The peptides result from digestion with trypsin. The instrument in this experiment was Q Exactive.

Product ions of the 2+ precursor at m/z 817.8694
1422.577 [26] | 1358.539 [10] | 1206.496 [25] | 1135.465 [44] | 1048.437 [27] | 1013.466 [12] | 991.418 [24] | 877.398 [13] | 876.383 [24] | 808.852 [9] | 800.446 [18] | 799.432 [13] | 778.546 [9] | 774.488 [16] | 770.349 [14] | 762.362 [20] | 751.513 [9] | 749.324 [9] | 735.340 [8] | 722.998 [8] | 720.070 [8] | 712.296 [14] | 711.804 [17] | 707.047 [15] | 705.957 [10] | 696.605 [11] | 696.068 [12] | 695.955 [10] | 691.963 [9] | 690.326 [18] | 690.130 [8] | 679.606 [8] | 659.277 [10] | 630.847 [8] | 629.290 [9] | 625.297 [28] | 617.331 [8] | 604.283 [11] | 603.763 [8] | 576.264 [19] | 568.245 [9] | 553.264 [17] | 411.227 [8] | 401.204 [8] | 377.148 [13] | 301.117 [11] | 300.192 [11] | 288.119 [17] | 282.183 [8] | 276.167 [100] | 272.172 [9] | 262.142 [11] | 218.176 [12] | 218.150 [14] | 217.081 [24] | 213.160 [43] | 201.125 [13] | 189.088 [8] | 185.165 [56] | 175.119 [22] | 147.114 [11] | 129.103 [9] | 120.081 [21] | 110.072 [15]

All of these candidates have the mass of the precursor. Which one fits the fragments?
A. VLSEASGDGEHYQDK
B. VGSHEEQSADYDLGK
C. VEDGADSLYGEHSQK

The answer is A.

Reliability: 0.99
Annotated peaks: 110.07 -> imm(H), 129.10 -> y1-H2O, 147.11 -> y1, 185.17 -> a2, 189.09 -> int SE-CO, 201.13 -> int LS, 213.16 -> b2, 217.08 -> int SE, 262.14 -> y2, 282.18 -> b3-H2O, 288.12 -> int SEA, 300.19 -> b3, 401.20 -> int LSEA, 411.23 -> b4-H2O, 553.26 -> y4, 568.25 -> y10++, 603.76 -> y11++, 659.28 -> y12-H2O++, 690.33 -> y5, 711.80 -> y13++, 808.85 -> parent-H2O++, 876.38 -> y7, 991.42 -> y8, 1048.44 -> y9, 1135.47 -> y10, 1206.50 -> y11, 1422.58 -> y13